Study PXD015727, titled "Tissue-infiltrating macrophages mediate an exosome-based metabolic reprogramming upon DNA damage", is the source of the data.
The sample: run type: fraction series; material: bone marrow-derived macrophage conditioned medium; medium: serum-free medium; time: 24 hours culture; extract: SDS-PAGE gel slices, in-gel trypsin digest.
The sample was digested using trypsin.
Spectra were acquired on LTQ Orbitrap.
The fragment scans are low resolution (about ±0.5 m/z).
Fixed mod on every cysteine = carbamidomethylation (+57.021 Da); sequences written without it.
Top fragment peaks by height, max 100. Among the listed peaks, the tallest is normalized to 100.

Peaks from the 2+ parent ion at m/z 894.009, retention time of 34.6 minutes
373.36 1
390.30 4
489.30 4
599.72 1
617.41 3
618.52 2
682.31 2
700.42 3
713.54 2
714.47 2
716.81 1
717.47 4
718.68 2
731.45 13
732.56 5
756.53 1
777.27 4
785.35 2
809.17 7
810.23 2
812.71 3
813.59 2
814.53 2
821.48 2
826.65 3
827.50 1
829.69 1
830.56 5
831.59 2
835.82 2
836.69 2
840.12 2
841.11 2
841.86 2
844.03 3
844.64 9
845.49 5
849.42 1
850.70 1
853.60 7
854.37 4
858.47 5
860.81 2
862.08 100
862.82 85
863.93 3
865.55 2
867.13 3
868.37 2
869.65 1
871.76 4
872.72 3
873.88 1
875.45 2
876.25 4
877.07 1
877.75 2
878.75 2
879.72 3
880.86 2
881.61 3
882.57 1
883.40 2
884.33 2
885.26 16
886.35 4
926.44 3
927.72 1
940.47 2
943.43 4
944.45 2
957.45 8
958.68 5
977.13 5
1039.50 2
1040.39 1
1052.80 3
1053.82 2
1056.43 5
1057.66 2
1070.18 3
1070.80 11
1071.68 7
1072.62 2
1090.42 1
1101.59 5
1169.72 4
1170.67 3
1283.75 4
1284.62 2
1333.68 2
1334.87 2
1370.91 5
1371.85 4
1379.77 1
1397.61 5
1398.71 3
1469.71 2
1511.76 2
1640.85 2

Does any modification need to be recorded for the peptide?
Yes. Reportable: oxidation on M3.

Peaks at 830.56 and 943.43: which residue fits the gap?
The residue matching the gap of 112.87 is leucine or isoleucine (L/I), residue mass 113.08.

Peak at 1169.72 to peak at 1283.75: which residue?
The match is asparagine (N): gap 114.03, residue mass 114.04.

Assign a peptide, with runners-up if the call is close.
AVM[Oxidation]VSNVLLINKVNEK
Probability: 99%

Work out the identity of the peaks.
885.26  precursor-H2O++
731.45  y6+
1070.80  y9+
844.64  y7+
957.45  y8+
809.17  y14++
1071.68  y9+ iso1
1370.91  y12+
830.56  b8+
845.49  y7+ iso1
732.56  y6+ iso1
717.47  b7+
1169.72  y10+
1283.75  y11+
943.43  b9+
489.30  y4+
390.30  y3+
1371.85  y12+ iso1
926.44  b9-NH3+
700.42  b7-NH3+
617.41  y5+
1052.80  y9-H2O+
826.65  y7-H2O+
714.47  y6-NH3+
944.45  b9+ iso1
1053.82  y9-H2O+ iso1
831.59  b8+ iso1
1284.62  y11+ iso1

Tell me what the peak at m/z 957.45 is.
That peak, m/z 957.45, is y8+: the last 8 residues (LINKVNEK), charge 1+.